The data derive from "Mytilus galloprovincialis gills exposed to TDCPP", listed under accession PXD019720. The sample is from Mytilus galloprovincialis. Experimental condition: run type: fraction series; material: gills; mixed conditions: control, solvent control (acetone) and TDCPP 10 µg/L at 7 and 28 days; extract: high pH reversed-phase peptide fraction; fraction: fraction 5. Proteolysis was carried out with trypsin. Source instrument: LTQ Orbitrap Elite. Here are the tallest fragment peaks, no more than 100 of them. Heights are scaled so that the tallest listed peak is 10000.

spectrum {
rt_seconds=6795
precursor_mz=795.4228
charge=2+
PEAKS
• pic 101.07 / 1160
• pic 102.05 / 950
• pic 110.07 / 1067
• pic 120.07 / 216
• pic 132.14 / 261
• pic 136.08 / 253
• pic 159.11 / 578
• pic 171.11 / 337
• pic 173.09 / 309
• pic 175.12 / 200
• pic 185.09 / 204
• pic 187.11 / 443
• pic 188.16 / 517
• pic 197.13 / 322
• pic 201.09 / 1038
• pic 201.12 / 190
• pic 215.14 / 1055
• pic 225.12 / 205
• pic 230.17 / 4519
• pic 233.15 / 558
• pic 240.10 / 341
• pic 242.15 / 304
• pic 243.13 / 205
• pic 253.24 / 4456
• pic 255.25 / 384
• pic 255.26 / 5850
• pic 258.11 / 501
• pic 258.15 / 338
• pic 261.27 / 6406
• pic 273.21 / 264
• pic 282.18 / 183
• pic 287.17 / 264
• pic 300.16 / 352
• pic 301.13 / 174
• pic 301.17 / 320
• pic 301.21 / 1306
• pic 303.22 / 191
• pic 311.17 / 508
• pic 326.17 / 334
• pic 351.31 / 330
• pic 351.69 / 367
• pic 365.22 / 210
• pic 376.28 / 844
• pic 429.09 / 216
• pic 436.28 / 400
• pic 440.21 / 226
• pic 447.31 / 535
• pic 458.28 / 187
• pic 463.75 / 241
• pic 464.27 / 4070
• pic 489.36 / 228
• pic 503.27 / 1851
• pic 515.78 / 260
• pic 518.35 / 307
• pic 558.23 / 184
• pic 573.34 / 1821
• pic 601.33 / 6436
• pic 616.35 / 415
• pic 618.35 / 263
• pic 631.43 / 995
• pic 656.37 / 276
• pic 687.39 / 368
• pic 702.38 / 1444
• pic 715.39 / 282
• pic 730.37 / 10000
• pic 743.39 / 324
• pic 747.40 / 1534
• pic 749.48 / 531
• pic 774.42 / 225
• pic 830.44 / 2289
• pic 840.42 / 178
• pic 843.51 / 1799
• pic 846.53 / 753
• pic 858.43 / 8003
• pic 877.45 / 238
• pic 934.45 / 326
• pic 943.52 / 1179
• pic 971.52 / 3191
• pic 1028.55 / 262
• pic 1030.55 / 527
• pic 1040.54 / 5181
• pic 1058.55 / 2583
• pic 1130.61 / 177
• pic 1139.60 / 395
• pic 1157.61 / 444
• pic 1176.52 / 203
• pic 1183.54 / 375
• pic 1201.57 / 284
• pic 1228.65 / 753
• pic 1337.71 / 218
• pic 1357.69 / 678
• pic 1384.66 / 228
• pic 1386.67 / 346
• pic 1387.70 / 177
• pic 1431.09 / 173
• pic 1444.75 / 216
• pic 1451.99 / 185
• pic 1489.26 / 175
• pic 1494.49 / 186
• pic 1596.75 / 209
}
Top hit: [TMT6plex]-AYHEQLSVAEIT (99%)
Calculated monoisotopic mass: 1588.8300 Da
Bonds covered: 11 of 11
Cleavage: one end was not made by the enzyme
Explained peaks:
m/z 101.07: imm. Q
m/z 102.05: y_1-H2O
m/z 110.07: imm. H
m/z 120.07: y_1
m/z 136.08: imm. Y
m/z 159.11: internal-SV-CO
m/z 171.11: internal-VA
m/z 173.09: internal-AE-CO
m/z 187.11: internal-SV
m/z 201.09: internal-AE
m/z 201.12: internal-LS
m/z 215.14: y_2-H2O
m/z 225.12: internal-EI-H2O
m/z 230.17: intact tag
m/z 233.15: y_2
m/z 240.10: internal-EQ-H2O
m/z 242.15: internal-QL
m/z 243.13: internal-EI
m/z 258.11: internal-EQ
m/z 258.15: internal-SVA
m/z 273.21: a_1
m/z 300.16: internal-VAE
m/z 301.13: internal-YH
m/z 301.21: b_1
m/z 436.28: a_2
m/z 464.27: b_2
m/z 558.23: internal-YHEQ
m/z 573.34: a_3
m/z 601.33: b_3
m/z 702.38: a_4
m/z 730.37: b_4
m/z 830.44: a_5
m/z 840.42: b_5-H2O
m/z 858.43: b_5
m/z 943.52: a_6
m/z 971.52: b_6
m/z 1030.55: a_7
m/z 1040.54: b_7-H2O
m/z 1058.55: b_7
m/z 1139.60: b_8-H2O
m/z 1157.61: b_8
m/z 1228.65: b_9
m/z 1357.69: b_10